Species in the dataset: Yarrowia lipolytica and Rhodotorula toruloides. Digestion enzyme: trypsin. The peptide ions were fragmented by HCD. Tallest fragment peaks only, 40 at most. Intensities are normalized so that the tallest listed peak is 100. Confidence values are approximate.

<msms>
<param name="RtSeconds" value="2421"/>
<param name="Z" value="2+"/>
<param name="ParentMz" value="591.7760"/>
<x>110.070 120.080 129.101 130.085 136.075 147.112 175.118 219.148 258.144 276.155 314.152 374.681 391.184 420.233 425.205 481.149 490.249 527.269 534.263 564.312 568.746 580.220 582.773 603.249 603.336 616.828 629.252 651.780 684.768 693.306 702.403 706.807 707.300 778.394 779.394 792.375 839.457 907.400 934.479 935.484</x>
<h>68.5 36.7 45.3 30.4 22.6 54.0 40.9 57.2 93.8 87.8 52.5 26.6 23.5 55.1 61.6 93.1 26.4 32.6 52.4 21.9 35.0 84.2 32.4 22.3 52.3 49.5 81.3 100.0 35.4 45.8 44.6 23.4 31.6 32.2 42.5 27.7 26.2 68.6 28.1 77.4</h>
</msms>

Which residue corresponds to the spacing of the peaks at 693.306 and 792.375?
The difference is 99.069, which corresponds to valine (V), residue mass 99.068.

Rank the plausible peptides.
DC[+125.0477]HVIVDEK, secure

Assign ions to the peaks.
110.070 immonium H, 129.101 y1-H2O+, 130.085 y1-NH3+, 147.112 y1+, 258.144 y2-H2O+, 276.155 y2+, 391.184 y3+, 420.233 y7++, 481.149 b3+, 490.249 y4+, 534.263 y8++, 580.220 b4+, 582.773 precursor-H2O++, 603.336 y5+, 693.306 b5+, 702.403 y6+, 792.375 b6+, 839.457 y7+, 907.400 b7+